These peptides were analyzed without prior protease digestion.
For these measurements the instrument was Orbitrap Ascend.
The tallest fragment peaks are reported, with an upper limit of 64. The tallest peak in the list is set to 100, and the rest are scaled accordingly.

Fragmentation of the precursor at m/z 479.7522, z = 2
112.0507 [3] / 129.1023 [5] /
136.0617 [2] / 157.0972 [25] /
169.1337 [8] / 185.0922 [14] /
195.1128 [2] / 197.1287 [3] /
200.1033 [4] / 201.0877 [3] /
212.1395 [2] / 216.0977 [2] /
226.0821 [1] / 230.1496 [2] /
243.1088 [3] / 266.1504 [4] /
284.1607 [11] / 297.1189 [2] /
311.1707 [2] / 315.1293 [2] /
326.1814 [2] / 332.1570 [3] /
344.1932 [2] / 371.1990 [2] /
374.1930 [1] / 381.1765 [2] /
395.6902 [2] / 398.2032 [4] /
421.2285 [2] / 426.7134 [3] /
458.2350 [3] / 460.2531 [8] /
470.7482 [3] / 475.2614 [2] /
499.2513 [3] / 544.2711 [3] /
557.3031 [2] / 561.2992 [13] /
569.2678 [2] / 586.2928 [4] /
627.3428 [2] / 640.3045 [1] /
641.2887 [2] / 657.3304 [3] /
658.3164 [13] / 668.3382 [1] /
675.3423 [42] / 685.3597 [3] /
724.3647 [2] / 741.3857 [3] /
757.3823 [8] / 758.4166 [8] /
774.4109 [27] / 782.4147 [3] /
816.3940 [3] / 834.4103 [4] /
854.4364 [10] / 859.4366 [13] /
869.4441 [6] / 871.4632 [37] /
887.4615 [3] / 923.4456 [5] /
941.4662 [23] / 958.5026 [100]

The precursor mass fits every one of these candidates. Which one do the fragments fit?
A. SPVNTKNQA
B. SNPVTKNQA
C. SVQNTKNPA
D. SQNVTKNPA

Candidate A. Number of matched b and y ions: 14 for A, 10 for B, 2 for C and 3 for D.

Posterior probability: 0.99
Fragment ions:
| m/z | ion |
|---|---|
| 157.0972 | a2 |
| 169.1337 | int PV-CO |
| 185.0922 | b2 |
| 197.1287 | int PV |
| 200.1033 | y2-H2O |
| 201.0877 | y2-NH3 |
| 212.1395 | int TK-H2O |
| 216.0977 | int NT |
| 230.1496 | int TK |
| 243.1088 | int NQ |
| 266.1504 | b3-H2O |
| 284.1607 | b3 |
| 311.1707 | int PVN |
| 315.1293 | y3-NH3 |
| 326.1814 | int NTK-H2O |
| 332.1570 | y3 |
| 344.1932 | int NTK |
| 371.1990 | b7++ |
| 381.1765 | b4-NH3 |
| 398.2032 | b4 |
| 426.7134 | b8-NH3++ |
| 458.2350 | int NTKN |
| 460.2531 | y4 |
| 470.7482 | prec-H2O++ |
| 499.2513 | b5 |
| 544.2711 | y5-NH3 |
| 561.2992 | y5 |
| 627.3428 | b6 |
| 657.3304 | y6-H2O |
| 658.3164 | y6-NH3 |
| 675.3423 | y6 |
| 724.3647 | b7-NH3 |
| 741.3857 | b7 |
| 757.3823 | y7-NH3 |
| 774.4109 | y7 |
| 854.4364 | y8-NH3 |
| 869.4441 | b8 |
| 871.4632 | y8 |